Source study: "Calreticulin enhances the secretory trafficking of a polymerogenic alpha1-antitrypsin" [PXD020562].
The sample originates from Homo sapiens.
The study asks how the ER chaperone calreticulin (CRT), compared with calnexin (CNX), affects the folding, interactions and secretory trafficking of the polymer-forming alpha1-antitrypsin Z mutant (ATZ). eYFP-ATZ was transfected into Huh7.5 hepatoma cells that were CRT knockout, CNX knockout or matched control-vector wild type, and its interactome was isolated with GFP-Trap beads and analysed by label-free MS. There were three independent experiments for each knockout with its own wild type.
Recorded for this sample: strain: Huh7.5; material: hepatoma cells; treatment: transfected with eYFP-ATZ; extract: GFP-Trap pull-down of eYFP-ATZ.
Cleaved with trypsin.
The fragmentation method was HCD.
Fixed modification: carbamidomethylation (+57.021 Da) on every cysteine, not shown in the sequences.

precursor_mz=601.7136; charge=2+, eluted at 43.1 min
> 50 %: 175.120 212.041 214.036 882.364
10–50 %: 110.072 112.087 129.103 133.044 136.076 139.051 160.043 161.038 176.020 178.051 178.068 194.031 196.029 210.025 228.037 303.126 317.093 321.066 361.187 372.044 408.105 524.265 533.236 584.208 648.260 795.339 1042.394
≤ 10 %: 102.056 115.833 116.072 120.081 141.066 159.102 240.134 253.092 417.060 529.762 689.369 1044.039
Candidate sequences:
  CCSFDGDADR (very high, 99%)
Modifications: only the fixed ones
Molecular formula: C45H67N15O20S2
Theoretical neutral mass: 1201.4128 Da
Matched intensity: 33%
From protein: Phosphoacetylglucosamine mutase (PGM3, O95394)
Neutral mass: 1201.413 Da
Assigned peaks: 175.120 y1 | 882.364 y8 | 533.236 y5 | 648.260 y6 | 133.044 a1 | 1042.394 y9 | 361.187 y3 | 795.339 y7 | 321.066 b2 | 408.105 b3 | 112.087 imm. R-NH3 | 120.081 imm. F